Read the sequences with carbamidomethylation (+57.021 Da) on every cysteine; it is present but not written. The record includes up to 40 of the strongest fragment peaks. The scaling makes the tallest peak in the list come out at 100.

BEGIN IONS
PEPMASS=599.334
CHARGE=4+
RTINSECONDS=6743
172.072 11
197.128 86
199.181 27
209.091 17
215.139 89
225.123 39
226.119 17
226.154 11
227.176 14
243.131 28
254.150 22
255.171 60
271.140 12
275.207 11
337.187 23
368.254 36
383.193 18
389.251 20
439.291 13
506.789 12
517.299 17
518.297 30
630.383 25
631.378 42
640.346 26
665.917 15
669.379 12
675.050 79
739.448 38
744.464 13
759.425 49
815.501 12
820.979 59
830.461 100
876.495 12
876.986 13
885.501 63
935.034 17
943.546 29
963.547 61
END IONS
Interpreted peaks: 275.207 = y2, 389.251 = y3, 518.297 = y4, 631.378 = y5, 744.464 = y6, 815.501 = y7, 665.917 = y11^2, 739.448 = y12^2, 820.979 = y13^2, 885.501 = y14^2, 935.034 = y15^2, 963.547 = y16^2, 675.050 = y17^3, 243.131 = b2, 876.495 = y14-H2O^2, 876.986 = y14-NH3^2, 225.123 = b2-H2O, 215.139 = a2, 199.181 = internal-IL-CO, 227.176 = internal-IL, 254.150 = internal-PGV, 383.193 = internal-EPGV
Potential peptides:
1. ELEPGVEYFIRVFAILENKK: 99%
Molecular formula: C113H176N26O31; Theoretical neutral mass: 2393.2995 Da; Explained intensity: 56%; Bonds covered: 14 of 19; Protein match: Tenascin (TNC, P24821); Position in protein: 681-700; Neutral mass: 2393.307 Da

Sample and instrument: In terms of species, the sample is from Homo sapiens. The sample: material: lung tissue; clinical group: lung adenocarcinoma tumor; method: nanoLC-MS/MS, Q Exactive Plus, data-dependent, label-free. MS2 fragmentation method: HCD.